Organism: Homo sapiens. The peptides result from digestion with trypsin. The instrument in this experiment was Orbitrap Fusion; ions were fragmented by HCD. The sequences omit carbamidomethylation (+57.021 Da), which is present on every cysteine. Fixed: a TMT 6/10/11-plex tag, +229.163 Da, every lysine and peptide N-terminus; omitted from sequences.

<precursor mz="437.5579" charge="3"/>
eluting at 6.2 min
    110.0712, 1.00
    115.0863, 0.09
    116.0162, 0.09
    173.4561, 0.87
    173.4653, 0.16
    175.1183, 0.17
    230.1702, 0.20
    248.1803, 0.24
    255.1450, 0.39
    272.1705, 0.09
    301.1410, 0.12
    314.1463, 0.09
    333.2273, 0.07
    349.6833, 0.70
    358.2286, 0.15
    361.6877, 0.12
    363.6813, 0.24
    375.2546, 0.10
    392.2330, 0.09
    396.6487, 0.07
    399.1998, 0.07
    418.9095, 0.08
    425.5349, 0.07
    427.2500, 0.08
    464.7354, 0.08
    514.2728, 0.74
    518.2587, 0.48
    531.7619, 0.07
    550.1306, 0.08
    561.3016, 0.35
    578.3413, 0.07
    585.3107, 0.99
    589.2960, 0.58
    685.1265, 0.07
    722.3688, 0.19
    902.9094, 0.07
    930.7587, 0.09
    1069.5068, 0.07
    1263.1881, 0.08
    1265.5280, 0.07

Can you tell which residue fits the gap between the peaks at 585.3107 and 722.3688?
Gap: 137.0581 | Match: histidine (H) | Residue mass: 137.0589

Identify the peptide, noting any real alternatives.
QCAHAGGQPR
Confidence: 0.99

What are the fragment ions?
* 110.0712 = H immonium
* 585.3107 = y6
* 514.2728 = y5
* 589.2960 = b3
* 518.2587 = b2
* 255.1450 = y2-NH3
* 561.3016 = a3
* 363.6813 = b4^2+
* 230.1702 = cleaved tag
* 722.3688 = y7
* 175.1183 = y1
* 358.2286 = b1
* 361.6877 = y7^2+
* 314.1463 = int AGGQ
* 272.1705 = y2
* 399.1998 = b5^2+